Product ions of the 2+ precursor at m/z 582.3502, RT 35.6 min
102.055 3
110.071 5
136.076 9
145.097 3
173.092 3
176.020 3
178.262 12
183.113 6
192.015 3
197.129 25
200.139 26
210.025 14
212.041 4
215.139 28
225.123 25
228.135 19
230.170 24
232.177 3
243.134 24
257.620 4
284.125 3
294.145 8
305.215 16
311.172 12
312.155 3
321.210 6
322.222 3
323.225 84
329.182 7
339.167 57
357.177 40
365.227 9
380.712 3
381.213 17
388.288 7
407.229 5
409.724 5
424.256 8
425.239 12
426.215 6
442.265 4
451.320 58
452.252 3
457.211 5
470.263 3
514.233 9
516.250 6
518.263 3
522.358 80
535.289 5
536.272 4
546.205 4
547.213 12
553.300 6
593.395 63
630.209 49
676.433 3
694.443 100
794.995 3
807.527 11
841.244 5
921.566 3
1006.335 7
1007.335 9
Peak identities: y1+ +K(tmtpro) 451.32, y2+ +A 522.36, y3+ +A 593.40, y4+ +T 694.44, y5+ +I 807.53, y6+ +N 921.57, b2+ +EL 243.13, b3+ +N 357.18, b4+ +I 470.26, y4-H2O+ 676.43, b2-H2O+ 225.12, b3-H2O+ 339.17, b4-H2O+ 452.25, b5-H2O+ 553.30, a1+ 102.06, a2+ 215.14, a3+ 329.18, a4+ 442.27, int TA-CO 145.10, int TA 173.09, int LN-CO 200.14, int LN 228.14, tag ion 305.22
Interpretation: ELNITAAK(tmtpro)
Certainty: 99%
Mods: a TMTpro tag on K8
Theoretical neutral mass: 1162.6882 Da
Mass error: -2.0 ppm
Matched intensity: 58%
Bond coverage: 6 of 7
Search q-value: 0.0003
Protein: Small ribosomal subunit protein eS7 (Rps7, P62082)
Position in protein: 42-49
Protein's organism: Mus musculus
Measured neutral mass: 1162.686 Da

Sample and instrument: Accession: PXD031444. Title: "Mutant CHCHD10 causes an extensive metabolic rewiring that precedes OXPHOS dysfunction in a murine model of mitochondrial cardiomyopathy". In terms of species, the sample is from Mus musculus. The sample: material: heart. The enzyme used for digestion was trypsin. The instrument was Orbitrap Fusion Lumos, and the fragmentation method was HCD.